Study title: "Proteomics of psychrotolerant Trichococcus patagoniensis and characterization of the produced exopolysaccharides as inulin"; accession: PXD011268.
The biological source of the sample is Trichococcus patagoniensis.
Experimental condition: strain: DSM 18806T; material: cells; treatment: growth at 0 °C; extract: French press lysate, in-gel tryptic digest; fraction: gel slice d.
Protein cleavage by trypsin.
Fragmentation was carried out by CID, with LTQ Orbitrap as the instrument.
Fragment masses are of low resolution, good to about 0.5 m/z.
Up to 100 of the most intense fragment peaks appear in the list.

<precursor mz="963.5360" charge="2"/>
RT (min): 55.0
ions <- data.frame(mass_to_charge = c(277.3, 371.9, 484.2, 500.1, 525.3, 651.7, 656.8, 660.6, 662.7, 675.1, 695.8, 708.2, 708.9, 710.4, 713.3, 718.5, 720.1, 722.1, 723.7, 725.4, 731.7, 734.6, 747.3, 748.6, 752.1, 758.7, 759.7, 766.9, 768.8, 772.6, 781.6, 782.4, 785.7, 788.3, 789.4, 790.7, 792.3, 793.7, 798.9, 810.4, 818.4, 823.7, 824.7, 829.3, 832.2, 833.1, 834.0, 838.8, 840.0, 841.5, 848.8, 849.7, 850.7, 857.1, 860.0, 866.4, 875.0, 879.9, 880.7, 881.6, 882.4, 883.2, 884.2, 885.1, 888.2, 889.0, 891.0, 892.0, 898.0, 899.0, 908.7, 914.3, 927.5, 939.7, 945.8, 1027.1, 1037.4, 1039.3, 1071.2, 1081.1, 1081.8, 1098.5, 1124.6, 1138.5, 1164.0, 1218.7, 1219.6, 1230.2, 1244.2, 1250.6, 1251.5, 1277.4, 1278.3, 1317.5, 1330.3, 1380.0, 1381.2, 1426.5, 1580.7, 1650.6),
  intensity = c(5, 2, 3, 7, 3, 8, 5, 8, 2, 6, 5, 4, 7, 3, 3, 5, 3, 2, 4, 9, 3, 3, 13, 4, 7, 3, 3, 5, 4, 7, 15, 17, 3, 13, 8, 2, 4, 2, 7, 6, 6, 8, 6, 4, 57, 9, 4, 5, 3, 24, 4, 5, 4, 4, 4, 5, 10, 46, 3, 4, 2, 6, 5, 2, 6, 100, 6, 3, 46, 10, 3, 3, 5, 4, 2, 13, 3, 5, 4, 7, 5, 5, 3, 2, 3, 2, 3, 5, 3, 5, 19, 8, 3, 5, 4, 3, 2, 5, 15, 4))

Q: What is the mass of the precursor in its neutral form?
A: 1925.057 Da, from (m/z − 1.00728) × 2.

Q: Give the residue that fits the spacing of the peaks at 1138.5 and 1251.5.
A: The gap amounts to 113.0; the matching residue is leucine or isoleucine (L/I) at residue mass 113.1.

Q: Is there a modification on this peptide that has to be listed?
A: None to report.

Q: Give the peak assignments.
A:
788.3,y7
500.1,b5
1039.3,b10
1138.5,b11 +V
1251.5,b12 +I
1580.7,b15 +ESI
841.5,b16^2 +T
898.0,b17^2 +I
725.4,b14-H2O^2
889.0,b17-H2O^2
789.4,y7 iso1

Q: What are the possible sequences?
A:
1) GAQDKPVEDVVIESITIL 99%

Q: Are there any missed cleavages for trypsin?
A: Missed sites: 0.